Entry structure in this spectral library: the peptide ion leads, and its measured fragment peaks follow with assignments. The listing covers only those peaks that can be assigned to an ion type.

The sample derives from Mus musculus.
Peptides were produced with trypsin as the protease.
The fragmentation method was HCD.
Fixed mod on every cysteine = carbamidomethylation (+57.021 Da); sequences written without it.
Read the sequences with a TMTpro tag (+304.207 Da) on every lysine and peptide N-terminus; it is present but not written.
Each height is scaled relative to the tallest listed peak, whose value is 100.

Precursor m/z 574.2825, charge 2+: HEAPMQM
150.058 4 y1
169.097 1 internal-AP
201.105 13 internal-PM-CO
229.100 13 internal-PM
260.106 30 y2-H2O
261.090 18 y2-NH3
278.117 14 y2
305.214 2 tag ion
357.159 22 internal-PMQ
370.206 30 b4^2
392.131 3 y3-NH3
409.157 3 y3
414.278 5 a1
428.197 2 internal-APMQ
435.727 11 b5^2
442.273 18 b1
489.184 8 y4-NH3
499.756 11 b6^2
506.210 19 y4
543.321 3 a2
565.275 1 parent-H2O^2
565.765 2 parent-NH3^2
571.316 35 b2
577.246 2 y5
614.358 10 a3
624.341 2 b3-H2O
642.353 100 b3
739.406 5 b4
842.451 7 a5
870.446 25 b5
998.501 1 b6
Conf.: 0.99

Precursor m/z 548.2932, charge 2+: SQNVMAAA
143.081 9 y2-H2O
161.092 12 y2
175.090 5 internal-MA-CO
203.085 6 internal-MA
231.116 1 internal-VM
232.129 3 y3
274.122 4 internal-MAA
305.214 3 tag ion
363.170 1 y4
392.247 6 b1
502.295 1 b2-H2O
520.305 17 b2
606.353 3 a3
634.348 100 b3
705.422 10 a4
715.406 1 b4-H2O
716.393 1 b4-NH3
733.416 89 b4
836.462 2 a5
847.425 1 b5-NH3
864.457 23 b5
907.504 1 a6
935.494 9 b6
Conf.: 0.99